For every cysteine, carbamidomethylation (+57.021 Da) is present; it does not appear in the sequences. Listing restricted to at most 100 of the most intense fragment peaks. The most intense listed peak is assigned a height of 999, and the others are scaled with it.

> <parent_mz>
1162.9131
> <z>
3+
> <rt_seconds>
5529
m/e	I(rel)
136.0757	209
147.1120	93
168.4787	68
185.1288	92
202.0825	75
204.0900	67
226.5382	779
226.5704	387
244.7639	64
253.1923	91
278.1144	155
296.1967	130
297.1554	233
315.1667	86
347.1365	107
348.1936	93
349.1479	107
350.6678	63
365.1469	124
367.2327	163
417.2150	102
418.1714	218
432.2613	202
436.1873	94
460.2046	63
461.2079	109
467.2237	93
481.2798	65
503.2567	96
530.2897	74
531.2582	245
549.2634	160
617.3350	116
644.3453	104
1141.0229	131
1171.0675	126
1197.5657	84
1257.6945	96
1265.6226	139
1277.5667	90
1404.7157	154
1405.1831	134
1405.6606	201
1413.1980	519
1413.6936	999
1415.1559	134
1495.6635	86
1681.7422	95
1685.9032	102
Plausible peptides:
- IAYNSIPAQSTPDWWAHQYLQQTNQIWVK (90%)
Precursor error: +0.5 ppm | Explained intensity: 45% | Bonds covered: 9 of 28 | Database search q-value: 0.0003 | Neutral mass: 3485.717 Da
Peak assignments:
147.1120: y1 +K
432.2613: y3 +WV
1257.6945: y10
1685.9032: y13 +HQY
1171.0675: y18 2+
1413.1980: y23 2+
185.1288: b2 +IA
348.1936: b3 +Y
549.2634: b5 +NS
531.2582: b5-H2O
644.3453: b6-H2O
297.1554: PAQ internal
315.1667: NSI internal
347.1365: YNS-H2O internal
365.1469: YNS internal
136.0757: imm Y
1413.6936: y23 2+ M+1

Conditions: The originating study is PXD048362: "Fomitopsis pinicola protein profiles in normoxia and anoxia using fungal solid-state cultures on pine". The origin of the sample is Fomitopsis pinicola. Digestion of the proteins employed trypsin. Spectra were acquired on Orbitrap Exploris 480.